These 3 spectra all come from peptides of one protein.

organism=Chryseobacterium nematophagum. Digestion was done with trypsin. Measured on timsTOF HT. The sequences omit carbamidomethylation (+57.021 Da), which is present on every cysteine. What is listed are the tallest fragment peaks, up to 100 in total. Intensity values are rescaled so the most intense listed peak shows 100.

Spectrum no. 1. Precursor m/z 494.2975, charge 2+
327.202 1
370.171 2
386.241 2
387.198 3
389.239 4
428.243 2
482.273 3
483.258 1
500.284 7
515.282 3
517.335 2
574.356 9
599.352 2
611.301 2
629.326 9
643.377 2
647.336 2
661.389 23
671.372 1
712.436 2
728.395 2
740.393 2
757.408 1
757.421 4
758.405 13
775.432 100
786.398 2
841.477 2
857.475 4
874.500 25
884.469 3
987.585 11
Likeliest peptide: LVNSGKLEK [very strong, 99%]
Fragment assignments: 389.239 y(3); 517.335 y(4); 574.356 y(5); 661.389 y(6); 775.432 y(7); 874.500 y(8); 327.202 b(3); 599.352 b(6); 712.436 b(7); 841.477 b(8); 643.377 y(6)-H2O; 757.421 y(7)-H2O; 758.405 y(7)-NH3; 857.475 y(8)-NH3; 987.585 parent; 386.241 int. SGKL; 387.198 int. NSGK

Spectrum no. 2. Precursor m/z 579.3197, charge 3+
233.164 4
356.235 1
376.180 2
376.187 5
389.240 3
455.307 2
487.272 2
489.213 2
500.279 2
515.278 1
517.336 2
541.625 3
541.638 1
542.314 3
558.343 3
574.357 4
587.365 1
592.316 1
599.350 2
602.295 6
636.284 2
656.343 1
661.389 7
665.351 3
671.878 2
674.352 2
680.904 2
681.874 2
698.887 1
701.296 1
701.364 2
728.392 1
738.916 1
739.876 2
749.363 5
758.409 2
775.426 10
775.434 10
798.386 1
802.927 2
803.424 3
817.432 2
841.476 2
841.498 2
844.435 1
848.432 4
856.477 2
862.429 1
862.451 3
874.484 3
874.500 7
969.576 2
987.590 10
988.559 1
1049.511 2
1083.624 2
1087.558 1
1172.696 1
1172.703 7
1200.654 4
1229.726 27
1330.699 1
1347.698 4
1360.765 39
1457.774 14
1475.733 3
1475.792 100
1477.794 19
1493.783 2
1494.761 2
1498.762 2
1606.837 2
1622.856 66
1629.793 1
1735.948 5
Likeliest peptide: IFDMGGKLVNSGKLEK [very strong, 99%]
Fragment assignments: 389.240 y(3); 517.336 y(4); 574.357 y(5); 661.389 y(6); 775.434 y(7); 874.500 y(8); 987.590 y(9); 558.343 y(10)^2; 1172.703 y(11); 1229.726 y(12); 1360.765 y(13); 1475.792 y(14); 1622.856 y(15); 541.625 y(15)^3; 376.187 b(3); 749.363 b(7); 862.451 b(8); 758.409 y(7)-NH3; 969.576 y(9)-H2O; 671.878 y(13)-H2O^2; 1457.774 y(14)-H2O; 802.927 y(15)-H2O^2; 803.424 y(15)-NH3^2; 489.213 b(4)-H2O; 844.435 b(8)-H2O; 665.351 b(13)-H2O^2; 233.164 a(2); 1735.948 parent

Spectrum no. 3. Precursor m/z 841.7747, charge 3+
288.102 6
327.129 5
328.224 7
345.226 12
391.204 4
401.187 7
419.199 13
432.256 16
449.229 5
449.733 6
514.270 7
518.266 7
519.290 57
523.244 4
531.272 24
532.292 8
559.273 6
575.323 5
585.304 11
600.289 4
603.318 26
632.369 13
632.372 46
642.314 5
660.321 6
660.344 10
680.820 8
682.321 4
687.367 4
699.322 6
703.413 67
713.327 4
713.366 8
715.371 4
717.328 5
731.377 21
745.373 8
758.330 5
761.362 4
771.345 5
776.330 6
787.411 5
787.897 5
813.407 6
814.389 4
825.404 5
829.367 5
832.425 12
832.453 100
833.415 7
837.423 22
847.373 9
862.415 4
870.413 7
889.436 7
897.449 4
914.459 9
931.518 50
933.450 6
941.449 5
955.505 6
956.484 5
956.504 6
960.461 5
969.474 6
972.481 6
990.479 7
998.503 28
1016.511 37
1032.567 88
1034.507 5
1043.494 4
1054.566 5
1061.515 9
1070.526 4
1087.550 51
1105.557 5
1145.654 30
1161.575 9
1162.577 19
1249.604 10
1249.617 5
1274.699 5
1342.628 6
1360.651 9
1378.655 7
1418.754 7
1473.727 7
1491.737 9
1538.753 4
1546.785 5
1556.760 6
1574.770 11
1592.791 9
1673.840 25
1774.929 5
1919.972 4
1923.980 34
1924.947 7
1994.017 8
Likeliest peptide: M[Oxidation]ASILAGATTTAGSEITVEALSSVAR [very strong, 99%]
Fragment assignments: 345.226 y(3); 432.256 y(4); 519.290 y(5); 632.372 y(6); 703.413 y(7); 832.453 y(8); 931.518 y(9); 1032.567 y(10); 1145.654 y(11); 1274.699 y(12); 1418.754 y(14); 419.199 b(4); 603.318 b(6); 660.344 b(7); 731.377 b(8); 832.425 b(9); 1034.507 b(11); 1105.557 b(12); 1162.577 b(13); 1249.604 b(14); 1378.655 b(15); 1491.737 b(16); 1592.791 b(17); 787.411 y(16)-NH3^2; 1774.929 y(18)-H2O; 288.102 b(3)-H2O; 401.187 b(4)-H2O; 514.270 b(5)-H2O; 585.304 b(6)-H2O; 713.366 b(8)-H2O; 1016.511 b(11)-H2O; 1087.550 b(12)-H2O; 1360.651 b(15)-H2O; 1473.727 b(16)-H2O; 1574.770 b(17)-H2O; 1673.840 b(18)-H2O; 391.204 a(4); 575.323 a(6)

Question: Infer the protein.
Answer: T9SS C-terminal target domain-containing protein (D1632_11050, A0A3M7LD22).

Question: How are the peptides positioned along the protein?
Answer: MASILAGATTTAGSEITVEALSSVAR (495-520), IFDMGGKLVNSGKLEK (933-948), LVNSGKLEK (940-948).

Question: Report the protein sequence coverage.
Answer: Coverage = 42/975 residues = 4%.